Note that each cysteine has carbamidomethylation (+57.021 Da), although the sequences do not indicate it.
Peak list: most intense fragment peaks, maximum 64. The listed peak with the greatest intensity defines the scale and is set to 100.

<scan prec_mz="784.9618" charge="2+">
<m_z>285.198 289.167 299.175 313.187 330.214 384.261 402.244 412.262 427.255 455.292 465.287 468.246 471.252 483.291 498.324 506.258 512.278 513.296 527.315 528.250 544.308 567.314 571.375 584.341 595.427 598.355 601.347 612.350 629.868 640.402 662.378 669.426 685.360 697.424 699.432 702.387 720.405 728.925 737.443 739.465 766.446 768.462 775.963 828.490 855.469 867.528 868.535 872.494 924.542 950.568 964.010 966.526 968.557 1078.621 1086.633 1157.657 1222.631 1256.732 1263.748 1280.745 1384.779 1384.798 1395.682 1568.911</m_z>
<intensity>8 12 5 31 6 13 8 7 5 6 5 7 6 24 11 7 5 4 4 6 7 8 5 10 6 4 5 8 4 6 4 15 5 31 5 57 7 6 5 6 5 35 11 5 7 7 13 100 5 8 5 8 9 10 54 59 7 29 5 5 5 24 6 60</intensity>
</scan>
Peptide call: LAQVAK[hydroxyisobutyryl]AVTQALNR
Certainty: probable
Chemical formula: C68H121N21O21 | Theoretical neutral mass: 1567.9046 Da | Intensity explained: 74% | Cleavages seen: 10 of 13 | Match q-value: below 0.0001 | Species: Mus musculus | Neutral mass: 1567.909 Da | Residues whose order the peaks leave open: L1-A2, Q10-A11, N13-R14
Fragment ions: 289.17 (y2), 313.19 (b3), 384.26 (a4), 402.24 (y3), 412.26 (b4), 465.29 (b5-H2O), 483.29 (b5), 584.34 (b11++), 601.35 (y5), 669.43 (a6), 685.36 (y6-NH3), 697.42 (b6), 702.39 (y6), 768.46 (b7), 775.96 (p-H2O++), 855.47 (y8-NH3), 867.53 (b8), 872.49 (y8), 950.57 (b9-H2O), 1078.62 (b10-H2O), 1086.63 (y9), 1157.66 (y10), 1256.73 (y11), 1263.75 (b12-NH3), 1280.75 (b12), 1384.80 (y12), 1568.91 (p)

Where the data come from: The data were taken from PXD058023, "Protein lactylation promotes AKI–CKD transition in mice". Sampled organism(s): Mus musculus. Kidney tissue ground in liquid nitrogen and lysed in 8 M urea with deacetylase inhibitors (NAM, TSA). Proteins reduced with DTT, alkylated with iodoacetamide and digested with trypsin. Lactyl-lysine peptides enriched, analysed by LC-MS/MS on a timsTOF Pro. Sample conditions: material: kidney. Protease: trypsin. Recorded on timsTOF Pro. Processing: isotope clusters collapsed and converted to charge 1; other peaks left as measured.